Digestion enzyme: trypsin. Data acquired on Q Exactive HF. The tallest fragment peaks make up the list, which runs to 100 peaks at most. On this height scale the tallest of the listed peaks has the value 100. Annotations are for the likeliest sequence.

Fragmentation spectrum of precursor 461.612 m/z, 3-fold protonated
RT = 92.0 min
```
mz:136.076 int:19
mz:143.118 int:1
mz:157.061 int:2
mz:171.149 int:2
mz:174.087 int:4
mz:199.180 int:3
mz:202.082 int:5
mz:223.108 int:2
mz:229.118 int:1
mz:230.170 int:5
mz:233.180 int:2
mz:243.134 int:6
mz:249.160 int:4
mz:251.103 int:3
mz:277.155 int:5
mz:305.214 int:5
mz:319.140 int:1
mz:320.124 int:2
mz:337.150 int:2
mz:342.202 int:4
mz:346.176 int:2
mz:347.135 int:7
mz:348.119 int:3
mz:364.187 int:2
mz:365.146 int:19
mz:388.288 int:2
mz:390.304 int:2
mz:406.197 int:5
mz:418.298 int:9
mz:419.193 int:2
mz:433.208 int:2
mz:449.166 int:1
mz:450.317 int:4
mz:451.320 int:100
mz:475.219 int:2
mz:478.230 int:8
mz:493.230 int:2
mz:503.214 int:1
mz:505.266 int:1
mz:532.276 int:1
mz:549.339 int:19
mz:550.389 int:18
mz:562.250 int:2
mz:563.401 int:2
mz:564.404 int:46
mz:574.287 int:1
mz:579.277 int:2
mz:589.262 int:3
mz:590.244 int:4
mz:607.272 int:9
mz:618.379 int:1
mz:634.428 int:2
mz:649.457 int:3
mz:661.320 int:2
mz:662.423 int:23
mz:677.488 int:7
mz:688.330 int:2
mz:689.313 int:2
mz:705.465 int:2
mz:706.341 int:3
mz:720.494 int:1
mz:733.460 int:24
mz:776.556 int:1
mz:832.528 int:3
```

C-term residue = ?
It is lysine (K).

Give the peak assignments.
y1 at 451.320; y2 at 564.404; y3 at 677.488; y4 at 776.556; b2 at 202.082; b3 at 365.146; b4 at 478.230; b5 at 607.272; b6 at 706.341; b3-H2O at 347.135; b3-NH3 at 348.119; b5-H2O at 589.262; b5-NH3 at 590.244; b6-H2O at 688.330; b6-NH3 at 689.313; a2 at 174.087; a3 at 337.150; a5 at 579.277; internal SY-CO at 223.108; internal EV at 229.118; internal LE at 243.134; internal YL-CO at 249.160; internal SY at 251.103; internal YL at 277.155; internal LEV at 342.202; internal SYL-H2O at 346.176; internal SYL at 364.187; internal YLE at 406.197; internal SYLE at 493.230; internal YLEV at 505.266; imm(Y) at 136.076; cleaved tag at 305.214

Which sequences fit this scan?
1. NSYLEVLLK[TMTpro] (0.99)

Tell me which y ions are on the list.
y1, y2, y3 and y4.

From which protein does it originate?
Protein disulfide-isomerase A6 (Pdia6, Q63081), residues 314 to 322.